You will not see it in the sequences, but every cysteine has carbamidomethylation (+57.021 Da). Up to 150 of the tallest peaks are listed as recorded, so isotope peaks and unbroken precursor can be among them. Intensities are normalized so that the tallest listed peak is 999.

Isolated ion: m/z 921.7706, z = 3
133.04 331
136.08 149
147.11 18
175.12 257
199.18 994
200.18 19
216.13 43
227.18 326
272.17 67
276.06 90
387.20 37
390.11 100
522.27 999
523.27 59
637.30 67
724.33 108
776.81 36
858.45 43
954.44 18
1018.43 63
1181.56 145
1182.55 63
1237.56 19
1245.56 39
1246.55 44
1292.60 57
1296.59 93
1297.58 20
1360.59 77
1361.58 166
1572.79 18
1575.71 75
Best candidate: IICDNTGITTVSKN[Deamidated]NIFM[Oxidation]SN[Deamidated]SYPR
Certainty: moderate
Runners-up: IICDNTGITTVSKNN[Deamidated]IFM[Oxidation]SN[Deamidated]SYPR, very low
These differ only in where the modification sits.
Protein: Myeloperoxidase (MPO, P05164) | Position in protein: 702-725 | Precursor neutral mass: 2762.290 Da
Peak identities under the best match:
imm(C(cam)): 133.04
imm(Y): 136.08
y(1): 175.12
a(2): 199.18
a(2) iso1: 200.18
int(SK): 216.13
b(2): 227.18
y(2): 272.17
int(CD): 276.06
b(3): 387.20
int(CDN): 390.11
y(4): 522.27
y(4) iso1: 523.27
y(5): 637.30
y(6): 724.33
y(8)-CH4SO: 954.44
y(8): 1018.43
y(10)-CH4SO: 1181.56
b(22)-H2O++: 1237.56
y(10): 1245.56
y(11)-CH4SO: 1296.59
y(11)-CH4SO iso1: 1297.58
y(11): 1360.59
y(13): 1575.71

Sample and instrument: The sample was sourced from Homo sapiens. The sample: material: archaeological dental calculus. Peptides were generated by digestion with trypsin. Acquisition was done on Q Exactive.